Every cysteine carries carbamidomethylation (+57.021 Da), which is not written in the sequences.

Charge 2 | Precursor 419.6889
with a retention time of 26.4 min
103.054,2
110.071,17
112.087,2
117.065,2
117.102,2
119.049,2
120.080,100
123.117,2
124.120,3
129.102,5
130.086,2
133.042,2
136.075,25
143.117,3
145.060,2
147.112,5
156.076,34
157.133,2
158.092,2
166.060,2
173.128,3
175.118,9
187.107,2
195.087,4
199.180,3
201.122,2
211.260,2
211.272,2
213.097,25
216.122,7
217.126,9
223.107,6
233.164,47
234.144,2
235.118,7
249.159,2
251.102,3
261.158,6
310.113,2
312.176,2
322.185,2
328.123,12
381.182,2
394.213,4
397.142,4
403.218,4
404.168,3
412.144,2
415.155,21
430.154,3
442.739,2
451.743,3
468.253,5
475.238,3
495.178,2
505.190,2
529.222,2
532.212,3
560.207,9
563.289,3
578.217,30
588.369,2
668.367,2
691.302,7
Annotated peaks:
* 120.08 = immonium F
* 233.16 = a_2
* 156.08 = y_1
* 578.22 = y_5
* 213.10 = y_2
* 136.08 = immonium Y
* 415.16 = y_4
* 110.07 = immonium H
* 328.12 = y_3
* 560.21 = y_5-H2O
* 691.30 = y_6
* 223.11 = int. YS-CO
* 261.16 = b_2
* 397.14 = y_4-H2O
* 195.09 = y_2-H2O
* 251.10 = int. YS
* 310.11 = y_3-H2O
Suggested sequence: FLYSDGH
Est. probability: 99%
Elemental formula: C39H51N9O12
Calculated mass: 837.3657 Da
Precursor mass error: -2.9 ppm
Explained intensity: 71%
Cleavage: one end was not made by the enzyme
Residues whose order the peaks leave open: none

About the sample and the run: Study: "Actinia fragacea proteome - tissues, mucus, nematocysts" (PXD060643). organism=Actinia fragacea. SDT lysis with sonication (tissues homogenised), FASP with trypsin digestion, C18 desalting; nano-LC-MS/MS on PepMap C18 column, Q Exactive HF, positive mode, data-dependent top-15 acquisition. The sample was digested using trypsin. Precursors were fragmented using HCD; instrument: Q Exactive HF.